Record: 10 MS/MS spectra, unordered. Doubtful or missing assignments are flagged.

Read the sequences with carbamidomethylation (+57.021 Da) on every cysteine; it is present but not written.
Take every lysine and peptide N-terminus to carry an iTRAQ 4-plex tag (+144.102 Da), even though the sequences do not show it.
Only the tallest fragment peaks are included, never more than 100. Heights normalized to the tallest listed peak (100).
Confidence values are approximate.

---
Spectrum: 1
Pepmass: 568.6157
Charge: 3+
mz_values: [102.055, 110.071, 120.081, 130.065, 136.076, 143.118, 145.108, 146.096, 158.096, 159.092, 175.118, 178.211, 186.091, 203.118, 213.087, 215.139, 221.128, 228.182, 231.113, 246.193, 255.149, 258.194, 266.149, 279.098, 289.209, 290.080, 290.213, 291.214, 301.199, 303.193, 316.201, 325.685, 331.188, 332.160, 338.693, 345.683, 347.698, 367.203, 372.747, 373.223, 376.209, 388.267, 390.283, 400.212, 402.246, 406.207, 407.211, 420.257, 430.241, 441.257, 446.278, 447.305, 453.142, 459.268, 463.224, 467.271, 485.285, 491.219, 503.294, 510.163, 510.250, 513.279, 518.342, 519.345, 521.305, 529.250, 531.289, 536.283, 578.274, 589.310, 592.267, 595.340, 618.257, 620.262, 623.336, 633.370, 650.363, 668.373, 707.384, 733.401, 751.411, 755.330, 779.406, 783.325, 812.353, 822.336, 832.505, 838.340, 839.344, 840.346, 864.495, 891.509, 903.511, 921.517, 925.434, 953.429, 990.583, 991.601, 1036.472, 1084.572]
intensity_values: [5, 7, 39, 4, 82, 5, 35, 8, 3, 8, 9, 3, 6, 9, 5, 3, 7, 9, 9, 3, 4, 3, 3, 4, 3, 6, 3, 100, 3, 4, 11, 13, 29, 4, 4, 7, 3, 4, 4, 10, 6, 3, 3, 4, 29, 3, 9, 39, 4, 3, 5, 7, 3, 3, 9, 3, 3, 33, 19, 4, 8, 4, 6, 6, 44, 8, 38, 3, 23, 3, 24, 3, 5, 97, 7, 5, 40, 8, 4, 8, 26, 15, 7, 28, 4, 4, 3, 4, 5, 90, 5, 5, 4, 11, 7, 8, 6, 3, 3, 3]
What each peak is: -
Peptide candidates: no confident match

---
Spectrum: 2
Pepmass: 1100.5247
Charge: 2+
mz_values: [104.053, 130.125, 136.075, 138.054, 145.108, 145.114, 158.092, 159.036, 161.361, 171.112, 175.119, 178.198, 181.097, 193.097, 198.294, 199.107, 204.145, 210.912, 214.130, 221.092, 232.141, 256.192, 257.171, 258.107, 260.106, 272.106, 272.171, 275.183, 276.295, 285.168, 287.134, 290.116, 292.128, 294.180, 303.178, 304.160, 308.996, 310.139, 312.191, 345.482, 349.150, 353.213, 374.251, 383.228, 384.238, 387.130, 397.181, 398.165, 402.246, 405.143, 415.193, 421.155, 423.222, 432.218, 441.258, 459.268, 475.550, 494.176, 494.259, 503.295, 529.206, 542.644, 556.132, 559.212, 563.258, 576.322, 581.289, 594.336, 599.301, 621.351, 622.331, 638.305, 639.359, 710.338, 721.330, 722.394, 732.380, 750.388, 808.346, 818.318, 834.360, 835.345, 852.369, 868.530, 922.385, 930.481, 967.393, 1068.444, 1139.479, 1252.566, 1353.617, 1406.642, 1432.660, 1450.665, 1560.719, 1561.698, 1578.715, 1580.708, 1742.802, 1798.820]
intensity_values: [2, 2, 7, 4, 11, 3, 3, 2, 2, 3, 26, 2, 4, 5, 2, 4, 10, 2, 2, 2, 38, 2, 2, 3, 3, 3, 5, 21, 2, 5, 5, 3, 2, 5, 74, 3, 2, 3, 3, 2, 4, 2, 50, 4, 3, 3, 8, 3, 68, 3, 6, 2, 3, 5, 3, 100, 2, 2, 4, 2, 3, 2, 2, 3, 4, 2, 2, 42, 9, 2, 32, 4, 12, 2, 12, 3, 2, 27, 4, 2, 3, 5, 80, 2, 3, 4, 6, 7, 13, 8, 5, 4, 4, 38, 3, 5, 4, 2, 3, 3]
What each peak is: 104.05 imm(M); 136.08 imm(Y); 145.11 tag ion; 158.09 y1-NH3; 171.11 internal-AV; 175.12 y1; 181.10 internal-PT-H2O; 193.10 internal-GY-CO; 199.11 internal-PT; 204.15 a1; 221.09 internal-GY; 232.14 b1; 258.11 internal-QE; 260.11 internal-MQ; 272.11 internal-MGT-H2O; 275.18 a2; 285.17 b2-H2O; 287.13 y2-NH3; 290.12 internal-MGT; 292.13 internal-YQ; 294.18 internal-PTL-H2O; 303.18 b2; 304.16 y2; 312.19 internal-PTL; 349.15 internal-GYQ; 374.25 a3; 383.23 internal-PTLA; 384.24 b3-H2O; 402.25 b3; 405.14 internal-TDMG; 415.19 y3-NH3; 421.16 internal-MGTM; 432.22 y3; 441.26 b4-H2O; 459.27 b4; 563.26 y4; 594.34 a5; 599.30 internal-PTLATD; 622.33 b5; 721.33 y6; 722.39 a6; 732.38 b6-H2O; 750.39 b6; 834.36 y7-H2O; 835.35 y7-NH3; 852.37 y7; 930.48 b8-H2O; 967.39 y8; 1068.44 y9; 1139.48 y10; 1252.57 y11; 1353.62 y12; 1432.66 y13-H2O; 1450.67 y13; 1560.72 y14-H2O; 1561.70 y14-NH3; 1578.72 y14; 1798.82 y16
Peptide candidates:
1) SAVGYQPTLATDMGTMQER: 0.99

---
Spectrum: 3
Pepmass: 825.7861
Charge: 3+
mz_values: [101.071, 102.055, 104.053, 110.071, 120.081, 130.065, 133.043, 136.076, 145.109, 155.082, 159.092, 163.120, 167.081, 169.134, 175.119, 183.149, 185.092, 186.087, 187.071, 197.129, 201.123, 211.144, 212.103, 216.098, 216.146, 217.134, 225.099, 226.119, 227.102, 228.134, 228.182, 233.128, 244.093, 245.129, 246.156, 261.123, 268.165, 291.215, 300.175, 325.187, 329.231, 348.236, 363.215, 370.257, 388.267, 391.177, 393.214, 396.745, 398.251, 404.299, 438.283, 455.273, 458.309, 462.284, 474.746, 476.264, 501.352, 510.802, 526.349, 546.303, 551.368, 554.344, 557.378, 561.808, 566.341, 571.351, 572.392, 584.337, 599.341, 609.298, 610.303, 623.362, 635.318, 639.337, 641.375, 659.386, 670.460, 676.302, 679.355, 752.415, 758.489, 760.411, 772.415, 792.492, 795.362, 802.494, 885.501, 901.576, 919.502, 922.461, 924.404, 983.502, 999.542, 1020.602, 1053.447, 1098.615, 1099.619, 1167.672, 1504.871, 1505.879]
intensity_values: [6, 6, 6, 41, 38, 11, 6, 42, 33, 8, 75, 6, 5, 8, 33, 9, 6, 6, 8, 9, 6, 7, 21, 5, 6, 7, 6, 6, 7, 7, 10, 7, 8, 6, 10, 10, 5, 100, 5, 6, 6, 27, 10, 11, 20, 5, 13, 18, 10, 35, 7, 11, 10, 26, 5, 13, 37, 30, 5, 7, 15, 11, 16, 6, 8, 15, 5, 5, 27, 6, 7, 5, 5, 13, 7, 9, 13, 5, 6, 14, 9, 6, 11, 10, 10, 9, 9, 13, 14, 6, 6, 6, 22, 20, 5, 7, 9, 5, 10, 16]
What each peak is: 104.05 imm(M); 120.08 imm(F); 136.08 imm(Y); 145.11 tag ion; 291.22 y1; 325.19 internal-PNL; 348.24 y2; 396.75 b4++; 510.80 b6++; 546.30 y4-CH4SO; 584.34 b7++; 610.30 y4; 659.39 y5-CH4SO; 792.49 b4; 919.50 y7-CH4SO; 983.50 y7; 1020.60 b6; 1167.67 b7
Peptide candidates:
1) FKLDLDFPNLPYLM[Oxidation]DGK with an M+1 precursor: 0.55

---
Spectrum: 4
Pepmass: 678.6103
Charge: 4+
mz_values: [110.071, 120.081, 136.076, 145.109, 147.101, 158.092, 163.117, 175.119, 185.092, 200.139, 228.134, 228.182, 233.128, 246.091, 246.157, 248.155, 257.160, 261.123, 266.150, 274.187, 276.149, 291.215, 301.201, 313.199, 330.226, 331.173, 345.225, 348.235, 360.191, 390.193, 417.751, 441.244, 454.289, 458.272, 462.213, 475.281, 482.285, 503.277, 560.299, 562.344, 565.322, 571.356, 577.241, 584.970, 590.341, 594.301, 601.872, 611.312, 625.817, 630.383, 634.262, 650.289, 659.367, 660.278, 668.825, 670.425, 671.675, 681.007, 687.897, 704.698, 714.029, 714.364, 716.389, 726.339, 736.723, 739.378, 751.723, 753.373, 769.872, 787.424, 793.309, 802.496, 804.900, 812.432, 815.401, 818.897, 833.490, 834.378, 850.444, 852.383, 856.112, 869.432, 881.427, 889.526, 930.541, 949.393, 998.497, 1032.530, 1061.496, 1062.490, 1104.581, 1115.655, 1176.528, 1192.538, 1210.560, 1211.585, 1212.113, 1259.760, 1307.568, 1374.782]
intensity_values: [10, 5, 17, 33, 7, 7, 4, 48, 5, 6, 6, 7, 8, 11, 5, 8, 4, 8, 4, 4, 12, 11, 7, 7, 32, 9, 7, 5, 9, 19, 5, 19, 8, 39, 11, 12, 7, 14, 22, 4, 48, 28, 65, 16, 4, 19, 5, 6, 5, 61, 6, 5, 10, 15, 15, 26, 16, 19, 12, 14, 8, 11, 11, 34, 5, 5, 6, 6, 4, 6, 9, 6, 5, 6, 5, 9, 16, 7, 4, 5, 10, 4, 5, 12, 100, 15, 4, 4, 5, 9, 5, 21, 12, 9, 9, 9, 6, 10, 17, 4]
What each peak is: 136.08 imm(Y); 145.11 tag ion; 158.09 y1-NH3; 175.12 y1; 185.09 internal-PS; 200.14 internal-NL-CO; 228.13 internal-NL; 233.13 internal-PY-CO; 248.16 a1; 257.16 y2-NH3; 261.12 internal-PY; 274.19 y2; 276.15 b1; 330.23 internal-GK; 360.19 internal-PYV; 390.19 b2; 441.24 y4-NH3; 458.27 y4; 475.28 a3; 503.28 b3; 560.30 b4; 571.36 y5; 590.34 internal-GKPY; 594.30 b14+++; 601.87 y9++; 611.31 b10++; 630.38 y10++; 659.37 b5; 668.83 b11++; 670.43 y6; 681.01 b16+++; 687.90 y11++; 714.03 b17+++; 714.36 b17+++ isotope; 716.39 b6; 726.34 b12++; 736.72 y19+++; 751.72 b18+++; 787.42 b7; 812.43 y21+++; 833.49 y7; 930.54 y8; 1104.58 y19++; 1259.76 y10; 1374.78 y11
Peptide candidates:
1) MNLGVGAYRDDN[Deamidated]GKPYVLPSVR with an M+1 precursor: 0.90

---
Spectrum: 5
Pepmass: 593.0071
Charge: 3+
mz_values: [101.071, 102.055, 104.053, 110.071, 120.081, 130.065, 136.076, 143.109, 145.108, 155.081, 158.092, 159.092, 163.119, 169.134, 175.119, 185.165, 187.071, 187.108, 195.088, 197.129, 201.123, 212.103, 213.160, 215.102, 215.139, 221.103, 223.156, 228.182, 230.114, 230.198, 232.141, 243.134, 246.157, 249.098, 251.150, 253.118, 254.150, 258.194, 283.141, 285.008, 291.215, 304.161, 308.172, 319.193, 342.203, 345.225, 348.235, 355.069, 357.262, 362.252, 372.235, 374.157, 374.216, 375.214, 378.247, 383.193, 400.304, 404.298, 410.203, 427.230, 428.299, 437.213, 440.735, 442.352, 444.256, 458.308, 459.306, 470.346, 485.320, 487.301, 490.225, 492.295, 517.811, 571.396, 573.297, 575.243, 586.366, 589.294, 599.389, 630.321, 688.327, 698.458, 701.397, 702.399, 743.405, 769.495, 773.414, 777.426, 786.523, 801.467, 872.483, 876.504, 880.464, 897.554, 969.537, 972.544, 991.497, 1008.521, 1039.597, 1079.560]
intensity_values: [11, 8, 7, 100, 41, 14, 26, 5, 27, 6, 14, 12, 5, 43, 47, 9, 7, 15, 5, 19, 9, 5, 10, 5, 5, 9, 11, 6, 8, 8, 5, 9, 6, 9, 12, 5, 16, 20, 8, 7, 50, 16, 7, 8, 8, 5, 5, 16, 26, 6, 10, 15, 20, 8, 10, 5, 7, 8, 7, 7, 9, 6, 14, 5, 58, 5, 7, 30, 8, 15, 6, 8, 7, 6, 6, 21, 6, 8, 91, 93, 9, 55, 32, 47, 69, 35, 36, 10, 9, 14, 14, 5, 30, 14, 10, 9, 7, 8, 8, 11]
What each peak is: 101.07 imm(Q); 102.06 imm(E); 110.07 imm(H); 145.11 tag ion; 158.09 y1-NH3; 175.12 y1; 185.17 internal-VL-CO; 187.07 internal-GE; 213.16 internal-VL; 215.14 internal-LE-CO; 223.16 internal-HL-CO; 230.20 a1; 243.13 internal-LE; 251.15 internal-HL; 258.19 b1; 308.17 internal-HLG; 342.20 internal-VLE; 357.26 b2; 427.23 y4-NH3; 437.21 internal-HLGE; 440.74 y8++; 442.35 a3; 444.26 y4; 470.35 b3; 517.81 b8++; 571.40 a4; 573.30 y5; 599.39 b4; 630.32 y6; 698.46 b5; 743.41 y7; 769.50 b6; 880.46 y8; 897.55 b7; 991.50 y9-NH3; 1008.52 y9; 1079.56 y10
Peptide candidates:
1) LVLEVAQHLGEST[Dehydrated]VR: 0.50
2) LVLEVAQHLGES[Dehydrated]TVR: 0.40

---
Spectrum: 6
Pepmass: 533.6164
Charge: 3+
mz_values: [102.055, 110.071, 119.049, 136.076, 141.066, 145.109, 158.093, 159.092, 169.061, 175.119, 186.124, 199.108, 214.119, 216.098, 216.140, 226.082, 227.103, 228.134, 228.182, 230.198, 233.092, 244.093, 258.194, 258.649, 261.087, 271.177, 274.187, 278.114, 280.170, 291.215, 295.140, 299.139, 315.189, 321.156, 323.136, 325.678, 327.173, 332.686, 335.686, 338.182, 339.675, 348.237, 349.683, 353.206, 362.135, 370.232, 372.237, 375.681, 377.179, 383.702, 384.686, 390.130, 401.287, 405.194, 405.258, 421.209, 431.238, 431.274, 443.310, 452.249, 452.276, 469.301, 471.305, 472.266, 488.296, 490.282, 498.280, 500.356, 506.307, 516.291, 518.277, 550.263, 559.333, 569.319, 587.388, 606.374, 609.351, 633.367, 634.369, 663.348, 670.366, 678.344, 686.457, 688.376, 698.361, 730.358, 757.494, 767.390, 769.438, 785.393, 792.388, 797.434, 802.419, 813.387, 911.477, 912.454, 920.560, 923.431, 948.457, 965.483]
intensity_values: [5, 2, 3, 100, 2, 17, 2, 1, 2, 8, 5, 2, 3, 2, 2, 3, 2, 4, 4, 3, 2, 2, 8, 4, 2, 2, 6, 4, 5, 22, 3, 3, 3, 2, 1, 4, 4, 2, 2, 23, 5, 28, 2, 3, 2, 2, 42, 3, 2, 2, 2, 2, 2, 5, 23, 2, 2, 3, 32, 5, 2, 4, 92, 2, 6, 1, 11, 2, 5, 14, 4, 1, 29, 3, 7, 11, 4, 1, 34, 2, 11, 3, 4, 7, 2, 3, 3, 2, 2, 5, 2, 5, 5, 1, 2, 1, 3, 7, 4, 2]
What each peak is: 102.06 imm(E); 136.08 imm(Y); 141.07 internal-T[Dehydrated]G; 145.11 tag ion; 186.12 internal-NV-CO; 214.12 internal-NV; 216.10 internal-NE-CO; 226.08 internal-NE-H2O; 230.20 a1; 244.09 internal-NE; 258.19 b1; 274.19 y1-NH3; 278.11 internal-YN; 280.17 y5++; 291.22 y1; 335.69 y6-H2O++; 348.24 y2; 372.24 b2; 405.26 y3; 443.31 a3; 471.31 b3; 488.30 y4; 559.33 y5; 606.37 a4; 634.37 b4; 670.37 y6-H2O; 688.38 y6; 769.44 a5; 785.39 y7-NH3; 797.43 b5; 802.42 y7; 911.48 b6; 948.46 y8-NH3; 965.48 y8
Peptide candidates:
1) INVYYNEAT[Dehydrated]GGK: 0.70
2) INVYYNE[Dehydrated]ATGGK: 0.05

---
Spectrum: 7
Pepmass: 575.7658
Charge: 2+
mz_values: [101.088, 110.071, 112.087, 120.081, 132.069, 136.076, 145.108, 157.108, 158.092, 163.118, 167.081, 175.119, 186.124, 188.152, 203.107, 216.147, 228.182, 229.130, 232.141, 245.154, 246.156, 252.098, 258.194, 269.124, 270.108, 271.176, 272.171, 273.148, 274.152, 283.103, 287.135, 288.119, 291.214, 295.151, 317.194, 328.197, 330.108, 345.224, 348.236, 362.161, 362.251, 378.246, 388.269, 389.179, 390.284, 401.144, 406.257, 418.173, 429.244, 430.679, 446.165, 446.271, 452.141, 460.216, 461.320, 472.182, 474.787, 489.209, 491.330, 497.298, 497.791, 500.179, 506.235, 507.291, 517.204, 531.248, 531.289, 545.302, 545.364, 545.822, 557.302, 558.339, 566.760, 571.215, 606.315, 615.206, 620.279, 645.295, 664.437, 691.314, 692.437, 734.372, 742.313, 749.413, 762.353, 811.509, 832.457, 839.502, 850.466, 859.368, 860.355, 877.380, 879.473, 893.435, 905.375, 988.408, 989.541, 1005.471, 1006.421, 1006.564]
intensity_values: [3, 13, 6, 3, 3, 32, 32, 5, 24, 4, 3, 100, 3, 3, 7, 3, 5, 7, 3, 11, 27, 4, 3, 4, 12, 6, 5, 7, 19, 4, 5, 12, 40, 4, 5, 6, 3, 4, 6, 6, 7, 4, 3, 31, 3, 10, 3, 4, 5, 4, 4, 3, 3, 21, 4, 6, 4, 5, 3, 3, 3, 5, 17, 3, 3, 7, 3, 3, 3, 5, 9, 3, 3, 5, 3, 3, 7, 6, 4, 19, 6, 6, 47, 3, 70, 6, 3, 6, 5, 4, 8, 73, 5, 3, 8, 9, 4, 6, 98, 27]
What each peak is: 112.09 imm(R-NH3); 136.08 imm(Y); 145.11 tag ion; 157.11 y1-H2O; 158.09 y1-NH3; 175.12 y1; 229.13 y2-NH3; 246.16 y2; 274.15 b1; 283.10 internal-ANN[Ammonia-loss]; 389.18 b2; 430.68 y8-NH3++; 446.17 internal-ANN[Ammonia-loss]Y; 460.22 b3; 489.21 y4-NH3; 506.24 y4; 531.25 b4; 566.76 p-H2O++; 620.28 y5; 645.30 b5; 691.31 y6; 742.31 b6; 762.35 y7; 859.37 y8-H2O; 860.36 y8-NH3; 877.38 y8; 905.38 b7
Peptide candidates:
1) EDAANN[Ammonia-loss]YAR: 0.75

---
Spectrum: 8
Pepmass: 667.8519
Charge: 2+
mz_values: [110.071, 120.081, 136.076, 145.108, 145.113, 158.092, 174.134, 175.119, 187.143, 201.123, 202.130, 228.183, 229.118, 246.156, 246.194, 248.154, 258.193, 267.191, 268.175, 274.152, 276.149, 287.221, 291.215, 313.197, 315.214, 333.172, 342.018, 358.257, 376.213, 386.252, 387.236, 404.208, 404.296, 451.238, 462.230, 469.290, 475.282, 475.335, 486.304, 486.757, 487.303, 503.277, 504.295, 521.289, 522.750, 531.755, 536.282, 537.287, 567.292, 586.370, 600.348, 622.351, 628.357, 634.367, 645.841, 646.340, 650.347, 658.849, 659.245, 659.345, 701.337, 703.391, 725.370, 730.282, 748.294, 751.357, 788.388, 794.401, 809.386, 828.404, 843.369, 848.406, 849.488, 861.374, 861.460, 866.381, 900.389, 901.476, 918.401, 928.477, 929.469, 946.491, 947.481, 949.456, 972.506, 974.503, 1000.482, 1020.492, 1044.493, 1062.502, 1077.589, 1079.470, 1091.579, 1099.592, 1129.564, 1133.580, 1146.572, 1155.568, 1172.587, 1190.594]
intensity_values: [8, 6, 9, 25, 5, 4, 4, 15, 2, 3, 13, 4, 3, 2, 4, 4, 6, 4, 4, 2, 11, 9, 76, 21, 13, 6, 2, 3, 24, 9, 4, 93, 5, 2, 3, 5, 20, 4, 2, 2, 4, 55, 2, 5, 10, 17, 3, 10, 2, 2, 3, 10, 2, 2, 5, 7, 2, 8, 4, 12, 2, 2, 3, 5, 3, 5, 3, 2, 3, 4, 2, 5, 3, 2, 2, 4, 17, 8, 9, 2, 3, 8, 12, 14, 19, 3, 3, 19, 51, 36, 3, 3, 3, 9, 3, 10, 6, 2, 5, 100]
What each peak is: 120.08 imm(F); 145.11 tag ion; 174.13 a1; 202.13 b1; 287.22 a2; 291.22 y1; 315.21 b2; 358.26 a3; 386.25 b3; 469.29 b4-H2O; 487.30 b4; 567.29 y8++; 634.37 b5; 658.85 p-H2O++; 659.35 p-NH3++; 701.34 y4; 794.40 b6; 848.41 y5; 949.46 y6; 1020.49 y7; 1044.49 b8; 1133.58 y8
Peptide candidates:
1) GLATFCLDK with a sodium ion in place of a proton (+21.982 Da) (unlocalised): 0.90

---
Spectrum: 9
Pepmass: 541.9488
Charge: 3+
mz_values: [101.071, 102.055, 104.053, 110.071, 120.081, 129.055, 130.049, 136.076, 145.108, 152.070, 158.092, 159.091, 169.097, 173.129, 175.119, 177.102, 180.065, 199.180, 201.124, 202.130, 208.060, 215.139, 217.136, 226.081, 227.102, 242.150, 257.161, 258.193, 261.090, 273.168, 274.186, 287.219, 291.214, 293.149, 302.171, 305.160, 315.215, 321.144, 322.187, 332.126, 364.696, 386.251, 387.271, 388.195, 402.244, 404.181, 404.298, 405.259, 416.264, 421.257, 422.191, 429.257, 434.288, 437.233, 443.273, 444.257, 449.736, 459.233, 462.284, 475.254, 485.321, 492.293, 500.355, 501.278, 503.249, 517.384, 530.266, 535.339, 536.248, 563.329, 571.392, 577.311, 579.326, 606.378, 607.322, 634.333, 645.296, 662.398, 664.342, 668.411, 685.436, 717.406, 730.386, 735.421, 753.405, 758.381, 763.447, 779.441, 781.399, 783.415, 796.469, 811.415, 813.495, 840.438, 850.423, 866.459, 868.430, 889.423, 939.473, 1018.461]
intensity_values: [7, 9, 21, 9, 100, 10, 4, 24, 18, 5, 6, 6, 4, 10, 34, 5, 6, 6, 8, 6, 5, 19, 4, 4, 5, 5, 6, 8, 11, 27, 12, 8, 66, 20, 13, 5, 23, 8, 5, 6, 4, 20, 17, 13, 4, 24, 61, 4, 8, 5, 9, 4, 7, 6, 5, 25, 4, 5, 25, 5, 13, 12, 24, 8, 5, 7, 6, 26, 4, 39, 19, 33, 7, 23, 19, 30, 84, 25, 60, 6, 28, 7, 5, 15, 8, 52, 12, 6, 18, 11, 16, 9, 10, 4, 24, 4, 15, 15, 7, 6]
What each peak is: 101.07 imm(Q); 102.06 imm(E); 104.05 imm(M); 145.11 tag ion; 273.17 b1; 274.19 y1-NH3; 291.21 y1; 332.13 internal-MEA; 387.27 y2-NH3; 388.20 b2; 404.30 y2; 459.23 b3; 530.27 b4; 535.34 y3; 606.38 y4; 645.30 b5; 717.41 y5-H2O; 730.39 a6; 735.42 y5; 758.38 b6; 866.46 y6; 889.42 b7; 1018.46 b8
Peptide candidates:
1) QN[Deamidated]AADIMEAMLK: 0.99

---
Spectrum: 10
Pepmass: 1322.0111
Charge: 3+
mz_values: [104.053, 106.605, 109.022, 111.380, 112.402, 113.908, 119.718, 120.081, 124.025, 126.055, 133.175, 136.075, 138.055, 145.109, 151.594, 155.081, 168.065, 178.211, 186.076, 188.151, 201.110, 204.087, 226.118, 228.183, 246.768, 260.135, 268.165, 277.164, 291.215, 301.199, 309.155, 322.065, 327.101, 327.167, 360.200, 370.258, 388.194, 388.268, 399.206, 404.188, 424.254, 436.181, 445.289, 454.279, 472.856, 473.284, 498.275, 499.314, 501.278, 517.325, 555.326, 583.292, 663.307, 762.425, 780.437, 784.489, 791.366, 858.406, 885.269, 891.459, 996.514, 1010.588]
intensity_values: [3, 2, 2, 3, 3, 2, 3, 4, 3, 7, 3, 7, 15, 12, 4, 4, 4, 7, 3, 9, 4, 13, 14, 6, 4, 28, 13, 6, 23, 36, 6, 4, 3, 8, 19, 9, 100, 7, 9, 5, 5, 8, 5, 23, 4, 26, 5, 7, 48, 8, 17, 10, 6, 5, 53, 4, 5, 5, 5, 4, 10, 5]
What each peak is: 104.05 imm(M); 120.08 imm(F); 136.08 imm(Y); 145.11 tag ion; 155.08 internal-PG; 226.12 internal-PQ; 260.14 b1; 268.17 internal-PGL; 291.22 y1; 309.16 internal-PQT-H2O; 327.17 internal-PQT; 360.20 a2; 370.26 internal-PK; 388.19 b2; 399.21 internal-PGLM; 454.28 y2; 473.28 a3; 498.28 internal-PGLMV; 501.28 b3; 517.33 internal-FPK; 555.33 y3; 583.29 internal-PSPGLM; 762.43 y5-H2O; 780.44 y5; 891.46 y6-H2O; 996.51 y7
Peptide candidates:
1) DQIPSPGLMVFPKPQTALEYTFSMSEPQTYK with an M+1 precursor: 0.80
2) DQIPSPGLMVFPKPQ[Deamidated]TALEYTFSMSEPQTYK: 0.10

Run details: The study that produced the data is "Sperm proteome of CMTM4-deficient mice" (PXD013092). Species sampled: Mus musculus. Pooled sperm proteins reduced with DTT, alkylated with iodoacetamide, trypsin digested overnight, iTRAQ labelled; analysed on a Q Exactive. Sample conditions: material: sperm; itraq mix: Cmtm4 knockout and wild type. Proteolytic enzyme: trypsin. Acquired on Q Exactive.